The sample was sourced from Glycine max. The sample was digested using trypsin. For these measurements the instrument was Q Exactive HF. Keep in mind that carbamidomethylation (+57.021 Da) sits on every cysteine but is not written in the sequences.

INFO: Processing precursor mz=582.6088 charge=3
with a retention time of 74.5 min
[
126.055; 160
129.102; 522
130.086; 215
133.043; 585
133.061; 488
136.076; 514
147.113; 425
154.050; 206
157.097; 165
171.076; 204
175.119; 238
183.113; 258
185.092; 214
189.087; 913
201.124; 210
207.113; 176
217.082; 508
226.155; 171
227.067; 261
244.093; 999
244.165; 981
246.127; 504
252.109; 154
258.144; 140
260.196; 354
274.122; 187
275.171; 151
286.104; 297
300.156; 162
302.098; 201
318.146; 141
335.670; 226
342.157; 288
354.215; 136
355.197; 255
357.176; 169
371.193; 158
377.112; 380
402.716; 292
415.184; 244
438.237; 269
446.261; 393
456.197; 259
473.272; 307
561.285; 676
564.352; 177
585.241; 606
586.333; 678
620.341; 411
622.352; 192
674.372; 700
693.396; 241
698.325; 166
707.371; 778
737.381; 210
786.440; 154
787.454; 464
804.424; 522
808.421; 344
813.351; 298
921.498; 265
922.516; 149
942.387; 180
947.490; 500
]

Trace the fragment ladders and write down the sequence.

From precursor m/z 582.6088 and charge 3+, the neutral mass comes to 1744.805 Da.

y ladder (C-terminus first), start = water + proton (19.018):
y1 147.113: +128.095 = K
y2 244.165: +97.052 = P
y4 473.272: +229.107 = perhaps Q + T (order unknown)
y5 620.341: +147.069 = F
y6 707.371: +87.030 = S
y7 804.424: +97.053 = P
How far from the last y ion to MH+? 941.39 = a stretch that the mass alone does not identify

b-ion series, N-terminus onward, starting at 1.007 (a proton):
b 342.157: +341.150 = a stretch that the mass alone does not identify
b 456.197: +114.040 = N
b 585.241: +129.044 = E
b 698.325: +113.084 = L/I
b 813.351: +115.026 = D
b 942.387: +129.036 = E

Reading, N- to C-terminus: <341.150>NELDEPSF<229.107>PK (unresolved stretches are given as masses). L is written for L/I.

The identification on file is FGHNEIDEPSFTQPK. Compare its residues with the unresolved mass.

341.150 = FGH (calculated 341.149)
229.107 = TQ (calculated 229.106)
Calculated mass 1744.806 Da; observed 1744.805 Da.

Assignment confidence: almost certain
Fragment annotation: 129.102 is y1-H2O | 130.086 is y1-NH3 | 147.113 is y1 | 226.155 is y2-H2O | 244.165 is y2 | 342.157 is b3 | 354.215 is y3-H2O | 355.197 is y3-NH3 | 357.176 is int NEI | 402.716 is y7++ | 456.197 is b4 | 473.272 is y4 | 585.241 is b5 | 620.341 is y5 | 698.325 is b6 | 707.371 is y6 | 804.424 is y7 | 813.351 is b7 | 942.387 is b8